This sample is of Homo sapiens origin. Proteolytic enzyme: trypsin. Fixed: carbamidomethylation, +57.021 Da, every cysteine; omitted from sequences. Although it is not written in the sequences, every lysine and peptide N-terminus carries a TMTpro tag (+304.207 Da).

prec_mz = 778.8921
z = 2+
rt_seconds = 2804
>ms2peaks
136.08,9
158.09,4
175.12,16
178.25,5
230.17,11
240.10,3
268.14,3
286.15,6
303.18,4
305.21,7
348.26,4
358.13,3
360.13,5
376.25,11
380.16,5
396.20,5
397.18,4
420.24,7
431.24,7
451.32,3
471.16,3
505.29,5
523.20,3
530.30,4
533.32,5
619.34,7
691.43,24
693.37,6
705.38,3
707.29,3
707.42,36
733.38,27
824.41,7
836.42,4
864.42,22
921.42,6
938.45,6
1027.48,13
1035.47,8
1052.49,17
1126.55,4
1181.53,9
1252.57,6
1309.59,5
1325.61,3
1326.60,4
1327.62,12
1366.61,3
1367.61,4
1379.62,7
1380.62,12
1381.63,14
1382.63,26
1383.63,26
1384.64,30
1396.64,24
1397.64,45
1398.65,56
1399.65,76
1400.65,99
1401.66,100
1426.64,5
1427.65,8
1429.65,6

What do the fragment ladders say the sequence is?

From precursor m/z 778.8921 and charge 2+, the neutral mass comes to 1555.770 Da.

y series, read from the C-terminus, beginning at water plus a proton (19.018):
y1 175.12: +156.10 = R
y2 303.18: +128.06 = Q
y3 431.24: +128.06 = Q
y4 530.30: +99.06 = V
y5 693.37: +163.07 = Y
y6 824.41: +131.04 = M
y7 938.45: +114.04 = N
y8 1052.49: +114.04 = N
y9 1181.53: +129.04 = E
Subtract the last y ion from the whole peptide (MH+): 375.25 = A with the terminal +304.21

The b series is read from the N-terminus and starts from a proton (1.007):
b1 376.25: +375.24 = A with the terminal +304.21
b2 505.29: +129.04 = E
b3 619.34: +114.05 = N
b4 733.38: +114.04 = N
b5 864.42: +131.04 = M
b6 1027.48: +163.06 = Y
b7 1126.55: +99.07 = V
(MH+ - H2O) less the final b ion: 412.22 = a gap, not read here

Assigned peptide AENNMYVQQR, theoretical mass 1555.774 Da.

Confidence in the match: secure, 99%
Peak identities:
136.08: imm Y
158.09: y1-NH3
175.12: y1
286.15: y2-NH3
303.18: y2
305.21: intact tag
348.26: a1
358.13: int(ENN)
360.13: int(NNM)
376.25: b1
431.24: y3
505.29: b2
523.20: int(NNMY)
530.30: y4
619.34: b3
693.37: y5
705.38: a4
733.38: b4
824.41: y6
836.42: a5
864.42: b5
921.42: y7-NH3
938.45: y7
1027.48: b6
1035.47: y8-NH3
1052.49: y8
1126.55: b7
1181.53: y9